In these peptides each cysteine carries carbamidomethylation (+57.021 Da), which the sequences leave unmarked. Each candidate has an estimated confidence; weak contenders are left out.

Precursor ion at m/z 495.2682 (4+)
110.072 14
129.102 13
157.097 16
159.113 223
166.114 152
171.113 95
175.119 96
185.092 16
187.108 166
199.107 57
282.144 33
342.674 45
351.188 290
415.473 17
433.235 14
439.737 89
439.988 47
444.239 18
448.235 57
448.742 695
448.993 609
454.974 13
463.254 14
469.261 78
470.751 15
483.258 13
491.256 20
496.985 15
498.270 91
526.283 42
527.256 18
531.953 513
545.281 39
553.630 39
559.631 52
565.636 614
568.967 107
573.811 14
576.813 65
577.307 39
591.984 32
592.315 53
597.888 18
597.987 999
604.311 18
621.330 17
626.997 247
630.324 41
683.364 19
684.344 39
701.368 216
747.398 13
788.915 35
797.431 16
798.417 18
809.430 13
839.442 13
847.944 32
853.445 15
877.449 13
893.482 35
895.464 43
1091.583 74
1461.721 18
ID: VSPTTSPRPASPVPGSERR 0.98
Mods: none; Theoretical neutral mass: 1977.0392 Da; Precursor error: +2.3 ppm; Species: Homo sapiens; Precursor neutral mass: 1977.044 Da
Explained peaks: {"175.119": "y1", "166.114": "y2(2+)", "604.311": "y5", "701.368": "y6", "351.188": "y6(2+)", "576.813": "y11(2+)", "469.261": "y13(3+)", "498.270": "y14(3+)", "797.431": "y15(2+)", "531.953": "y15(3+)", "847.944": "y16(2+)", "565.636": "y16(3+)", "597.987": "y17(3+)", "448.742": "y17(4+)", "626.997": "y18(3+)", "187.108": "b2", "683.364": "y6-H2O", "684.344": "y6-NH3", "342.674": "y6-NH3(2+)", "788.915": "y15-NH3(2+)", "839.442": "y16-NH3(2+)", "159.113": "a2", "157.097": "internal-SP-CO", "171.113": "internal-PT-CO", "185.092": "internal-SP", "199.107": "internal-PT", "527.256": "internal-PGSER", "448.993": "y17(4+) M+1"}

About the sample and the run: The sample was sourced from Homo sapiens. The peptides result from digestion with trypsin. Acquired with HCD fragmentation.